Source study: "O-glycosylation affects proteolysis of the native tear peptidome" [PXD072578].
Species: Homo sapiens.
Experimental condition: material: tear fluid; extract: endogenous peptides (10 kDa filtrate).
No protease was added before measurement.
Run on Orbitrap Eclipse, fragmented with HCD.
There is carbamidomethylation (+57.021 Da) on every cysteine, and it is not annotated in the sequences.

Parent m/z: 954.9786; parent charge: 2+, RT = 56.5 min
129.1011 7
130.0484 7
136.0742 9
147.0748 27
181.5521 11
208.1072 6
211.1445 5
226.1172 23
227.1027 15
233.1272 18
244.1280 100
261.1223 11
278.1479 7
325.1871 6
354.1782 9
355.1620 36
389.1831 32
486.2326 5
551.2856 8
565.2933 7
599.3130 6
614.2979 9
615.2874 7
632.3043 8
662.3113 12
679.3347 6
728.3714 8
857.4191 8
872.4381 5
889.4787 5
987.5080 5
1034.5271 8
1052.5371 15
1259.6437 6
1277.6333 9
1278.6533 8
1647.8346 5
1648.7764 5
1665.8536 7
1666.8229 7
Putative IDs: {"QPVPEQPLYPQPYQPQ": "99%"}
Modified residues: none; Chemical formula: C89H129N21O26; Calculated mass: 1907.9418 Da; Precursor mass error: +0.5 ppm; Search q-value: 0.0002; Precursor neutral mass: 1907.943 Da
What each peak is: 147.0748: y1+; 244.1280: y2+; 632.3043: y5+; 857.4191: y7+; 226.1172: b2+; 325.1871: b3+; 551.2856: b5+; 679.3347: b6+; 889.4787: b8+; 1052.5371: b9+; 1277.6333: b11+; 1665.8536: b14+; 130.0484: y1-NH3+; 227.1027: y2-NH3+; 354.1782: y3-H2O+; 355.1620: y3-NH3+; 615.2874: y5-NH3+; 1666.8229: y14-NH3+; 208.1072: b2-H2O+; 662.3113: b6-NH3+; 872.4381: b8-NH3+; 1034.5271: b9-H2O+; 1259.6437: b11-H2O+; 1647.8346: b14-H2O+; 1648.7764: b14-NH3+; 211.1445: internal PL; 233.1272: internal YP-CO; 261.1223: internal YP; 389.1831: internal YPQ; 486.2326: internal YPQP; 565.2933: internal PEQPL; 136.0742: Y immonium